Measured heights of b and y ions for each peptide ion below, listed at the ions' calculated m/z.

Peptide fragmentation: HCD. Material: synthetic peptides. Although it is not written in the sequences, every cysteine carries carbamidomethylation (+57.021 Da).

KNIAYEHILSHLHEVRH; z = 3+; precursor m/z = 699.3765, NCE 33
156.077:999 = y1
243.145:231 = b2
270.648:51 = y4 2+
312.178:141 = y2
356.229:154 = b3
395.720:90 = y6 2+
411.246:397 = y3
427.266:77 = b4
428.719:256 = b7 2+
464.249:103 = y7 2+
485.261:51 = b8 2+
507.765:77 = y8 2+
540.289:525 = y4
564.307:115 = y9 2+
585.319:51 = b10 2+
590.330:51 = b5
620.849:231 = y10 2+
653.849:51 = b11 2+
677.348:769 = y5
689.379:359 = y11 2+
710.391:51 = b12 2+
719.372:154 = b6
753.900:115 = y12 2+
790.432:461 = y6
835.432:243 = y13 2+
843.442:38 = b14 2+
856.431:141 = b7
870.950:359 = y14 2+
927.491:487 = y7
969.515:77 = b8
984.514:179 = y16 2+
1014.523:397 = y8
1082.599:51 = b9
1127.607:487 = y9
1240.691:192 = y10
1377.750:51 = y11

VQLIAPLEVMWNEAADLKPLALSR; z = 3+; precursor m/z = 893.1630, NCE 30
175.119:50 = y1
228.134:999 = b2
262.151:50 = y2
341.218:659 = b3
375.235:60 = y3
446.272:50 = y4
454.302:80 = b4
525.340:50 = b5
559.356:20 = y5
642.370:20 = y12 2+
656.409:569 = y6
699.391:40 = y13 2+
784.504:130 = y7
792.431:90 = y14 2+
857.951:120 = y15 2+
897.588:240 = y8
907.485:110 = y16 2+
972.006:90 = y17 2+
1012.615:120 = y9
1028.548:20 = y18 2+
1077.075:739 = y19 2+
1083.652:130 = y10
1112.593:340 = y20 2+
1154.689:150 = y11
1169.135:100 = y21 2+
1225.677:100 = y22 2+
1283.732:90 = y12
1397.775:180 = y13
1583.854:130 = y14
1714.895:80 = y15

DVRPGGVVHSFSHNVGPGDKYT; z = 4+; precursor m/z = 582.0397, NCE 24
120.066:20 = y1
283.129:10 = y2
340.666:10 = y6 2+
459.251:20 = b9 2+
497.248:100 = b14 3+
530.271:80 = b15 3+
549.278:60 = b16 3+
576.301:30 = b11 2+
581.953:100 = y16 3+
582.299:999 = b6
680.325:30 = y6
681.677:20 = b20 3+
688.347:20 = b13 2+
704.828:10 = y13 2+
737.346:50 = y7
780.436:10 = b8

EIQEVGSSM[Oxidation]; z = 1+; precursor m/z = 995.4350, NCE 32
166.053:432 = y1
243.134:122 = b2
253.085:688 = y2
340.117:149 = y3
371.193:688 = b3
496.207:472 = y5
500.235:999 = b4
599.304:175 = b5
625.250:81 = y6
656.325:81 = b6